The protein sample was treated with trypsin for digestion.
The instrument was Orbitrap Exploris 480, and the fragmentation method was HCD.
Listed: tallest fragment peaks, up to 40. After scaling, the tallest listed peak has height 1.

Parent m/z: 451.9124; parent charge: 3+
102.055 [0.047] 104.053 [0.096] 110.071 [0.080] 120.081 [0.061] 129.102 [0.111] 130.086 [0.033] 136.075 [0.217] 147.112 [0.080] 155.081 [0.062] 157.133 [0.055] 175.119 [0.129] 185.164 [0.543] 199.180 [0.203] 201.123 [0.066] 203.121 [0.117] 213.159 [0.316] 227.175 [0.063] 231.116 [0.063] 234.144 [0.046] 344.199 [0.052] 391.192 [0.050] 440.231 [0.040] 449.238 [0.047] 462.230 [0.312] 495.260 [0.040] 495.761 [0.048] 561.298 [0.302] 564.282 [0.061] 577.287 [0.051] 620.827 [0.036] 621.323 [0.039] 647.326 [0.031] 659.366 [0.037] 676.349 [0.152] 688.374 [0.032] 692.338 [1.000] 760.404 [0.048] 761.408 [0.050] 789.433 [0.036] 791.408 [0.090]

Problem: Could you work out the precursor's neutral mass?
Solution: With 1.00728 as the proton mass, (m/z − 1.00728) × 3 = 1352.715 Da.

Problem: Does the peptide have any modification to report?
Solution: Modifications to report: none.

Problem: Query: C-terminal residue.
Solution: Arginine (R).

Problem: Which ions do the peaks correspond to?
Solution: 102.055 -> E immonium | 110.071 -> H immonium | 120.081 -> F immonium | 175.119 -> y1 | 199.180 -> a2 | 227.175 -> b2 | 440.231 -> y7-H2O++ | 449.238 -> y7++ | 564.282 -> y9++ | 620.827 -> y10++ | 621.323 -> y10++ iso1 | 659.366 -> y5 | 760.404 -> y6

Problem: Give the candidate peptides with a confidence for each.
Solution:
- LLTEHTSLFHR, 0.99

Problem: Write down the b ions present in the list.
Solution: b2.

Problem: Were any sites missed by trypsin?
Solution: Zero missed sites.

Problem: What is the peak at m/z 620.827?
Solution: m/z 620.827 = y10++; the last 10 residues (LTEHTSLFHR), charge 2+.